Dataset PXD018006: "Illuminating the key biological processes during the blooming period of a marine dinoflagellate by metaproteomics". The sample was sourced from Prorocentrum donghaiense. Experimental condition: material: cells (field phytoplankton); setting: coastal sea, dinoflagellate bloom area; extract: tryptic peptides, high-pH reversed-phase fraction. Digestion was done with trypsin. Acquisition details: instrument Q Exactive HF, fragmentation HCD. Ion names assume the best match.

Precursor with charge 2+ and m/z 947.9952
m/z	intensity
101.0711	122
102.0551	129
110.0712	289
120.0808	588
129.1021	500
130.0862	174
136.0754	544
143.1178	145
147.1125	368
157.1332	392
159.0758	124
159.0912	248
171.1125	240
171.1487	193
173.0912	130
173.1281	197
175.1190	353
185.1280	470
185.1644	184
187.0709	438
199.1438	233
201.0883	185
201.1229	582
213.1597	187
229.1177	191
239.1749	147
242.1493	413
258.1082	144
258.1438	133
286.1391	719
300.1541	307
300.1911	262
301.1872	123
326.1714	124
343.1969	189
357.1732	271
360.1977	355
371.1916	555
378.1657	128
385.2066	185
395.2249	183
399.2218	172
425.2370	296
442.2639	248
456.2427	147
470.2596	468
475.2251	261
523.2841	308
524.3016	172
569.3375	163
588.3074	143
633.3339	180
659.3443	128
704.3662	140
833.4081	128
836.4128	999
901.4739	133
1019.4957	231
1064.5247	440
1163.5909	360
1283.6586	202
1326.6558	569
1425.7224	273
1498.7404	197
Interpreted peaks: imm. E at 102.0551, imm. F at 120.0808, y1-H2O at 129.1021, y1-NH3 at 130.0862, imm. Y at 136.0754, int(LG-CO) at 143.1178, y1 at 147.1125, a2 at 157.1332, int(GE-CO) at 159.0758, int(LG) at 171.1125, int(VV-CO) at 171.1487, int(AT) at 173.0912, b2 at 185.1280, int(GE) at 187.0709, int(VV) at 199.1438, int(EV-CO) at 201.1229, int(EV) at 229.1177, b3 at 242.1493, int(EGA) at 258.1082, int(GEV) at 286.1391, int(LGE) at 300.1541, int(DLP) at 326.1714, a4 at 343.1969, b4 at 371.1916, int(YVD) at 378.1657, int(GEVV) at 385.2066, y3 at 395.2249, int(LGEV) at 399.2218, int(VDLP) at 425.2370, a5 at 442.2639, b5 at 470.2596, y5 at 523.2841, y13-H2O^2 at 704.3662, y8 at 836.4128, y10 at 1064.5247, y11 at 1163.5909, y12 at 1326.6558, y13 at 1425.7224
Best match: ALGEVVYVDLPSEGATFK
Confidence: confident, 99%
Modified residues: none; Elemental formula: C87H135N19O28; Calculated monoisotopic mass: 1893.9724 Da; Precursor mass error: +1.8 ppm; Share of listed intensity explained: 71%; Cleavages seen: 11 of 17; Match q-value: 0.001; Measured neutral mass: 1893.976 Da; Order taken from the database: A1-L2, D9-L10, P11-E13, G14-A15, T16-F17